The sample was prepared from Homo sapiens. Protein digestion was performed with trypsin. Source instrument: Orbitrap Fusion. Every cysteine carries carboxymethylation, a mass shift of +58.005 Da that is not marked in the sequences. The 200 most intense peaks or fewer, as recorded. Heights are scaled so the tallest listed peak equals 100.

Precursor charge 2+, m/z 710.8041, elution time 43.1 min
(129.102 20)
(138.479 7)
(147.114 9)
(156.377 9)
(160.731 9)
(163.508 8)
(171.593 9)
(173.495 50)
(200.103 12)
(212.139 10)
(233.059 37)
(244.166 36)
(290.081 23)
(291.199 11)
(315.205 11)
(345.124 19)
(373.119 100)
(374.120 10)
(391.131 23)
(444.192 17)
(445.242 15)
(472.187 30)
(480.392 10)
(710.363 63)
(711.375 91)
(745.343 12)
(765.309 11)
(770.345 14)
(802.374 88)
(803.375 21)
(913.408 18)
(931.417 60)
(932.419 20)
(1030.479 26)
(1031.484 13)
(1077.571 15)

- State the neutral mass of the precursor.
  Mass (neutral) 1419.594 Da, computed as (m/z − 1.00728) × 2.

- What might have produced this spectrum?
  [Formyl]-GM[Oxidation]GTVEGGDQSNPK
Confidence: 90%
Lower-ranked matches: nothing close

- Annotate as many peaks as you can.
  y1 = 147.114 | y2 = 244.166 | y4 = 445.242 | y7 = 745.343 | y8 = 802.374 | y9 = 931.417 | y10 = 1030.479 | b2 = 233.059 | b3 = 290.081 | b4 = 391.131 | y1-H2O = 129.102 | y9-H2O = 913.408 | b4-H2O = 373.119 | b5-H2O = 472.187 | b4-H2O 13C = 374.120 | y8 13C = 803.375 | y9 13C = 932.419 | y10 13C = 1031.484

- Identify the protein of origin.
  Treacle protein (TCOF1, Q13428), residues 1424 to 1437.

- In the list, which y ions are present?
  y1, y2, y4, y7, y8, y9 and y10.